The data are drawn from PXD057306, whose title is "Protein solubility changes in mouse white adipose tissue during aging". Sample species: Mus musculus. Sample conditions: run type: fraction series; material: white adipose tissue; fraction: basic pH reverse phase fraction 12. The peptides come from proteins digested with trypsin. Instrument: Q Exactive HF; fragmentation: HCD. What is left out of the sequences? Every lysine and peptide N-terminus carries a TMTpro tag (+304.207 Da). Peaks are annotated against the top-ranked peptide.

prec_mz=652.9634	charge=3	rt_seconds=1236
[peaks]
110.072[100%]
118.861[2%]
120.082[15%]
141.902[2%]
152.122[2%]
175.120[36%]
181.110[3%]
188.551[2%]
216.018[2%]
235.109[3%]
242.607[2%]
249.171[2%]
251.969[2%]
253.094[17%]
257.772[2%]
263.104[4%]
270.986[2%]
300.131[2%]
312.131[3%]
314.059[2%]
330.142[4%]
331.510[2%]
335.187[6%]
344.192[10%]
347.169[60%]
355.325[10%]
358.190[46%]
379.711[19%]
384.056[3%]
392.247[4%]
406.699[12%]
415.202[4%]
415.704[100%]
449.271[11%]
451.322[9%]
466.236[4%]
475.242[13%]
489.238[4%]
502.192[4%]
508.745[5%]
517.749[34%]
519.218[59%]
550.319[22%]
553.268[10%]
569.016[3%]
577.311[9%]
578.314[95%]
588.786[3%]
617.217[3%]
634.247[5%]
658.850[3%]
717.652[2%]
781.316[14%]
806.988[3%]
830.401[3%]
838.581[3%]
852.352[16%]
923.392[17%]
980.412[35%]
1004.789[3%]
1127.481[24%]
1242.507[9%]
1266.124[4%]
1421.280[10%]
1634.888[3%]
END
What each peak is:
- 175.120: y1+ +R
- 347.169: y3+ +GD
- 519.218: y5+ +GD
- 634.247: y6+ +D
- 781.316: y7+ +F
- 852.352: y8+ +A
- 923.392: y9+ +A
- 980.412: y10+ +G
- 1127.481: y11+ +F
- 1242.507: y12+ +D
- 392.247: b1+ +S
- 449.271: b2+ +G
- 578.314: b3+ +E
- 358.190: b4++ +H
- 830.401: b5+ +D
- 415.704: b5++
- 489.238: b6++ +F
- 517.749: b7++ +G
- 553.268: b8++ +A
- 588.786: b9++ +A
- 330.142: y3-NH3+
- 502.192: y5-NH3+
- 617.217: y6-NH3+
- 406.699: b5-H2O++
- 508.745: b7-H2O++
- 550.319: a3+
- 235.109: int. DF-CO
- 253.094: int. HD
- 263.104: int. DF
- 110.072: immonium H
- 120.082: immonium F
Sequences that fit: {"SGEHDFGAAFDGDGDR": 0.99}
Modifications: only the fixed ones; Calculated mass: 1955.8570 Da; Error: +5.8 ppm; Share of listed intensity explained: 83%; Bond coverage: 13 of 15; Source protein: Phosphoglucomutase-1 (Pgm1, Q9D0F9); Protein's organism: Mus musculus; Observed mass: 1955.868 Da; Order taken from the database: G12-D13, G14-D15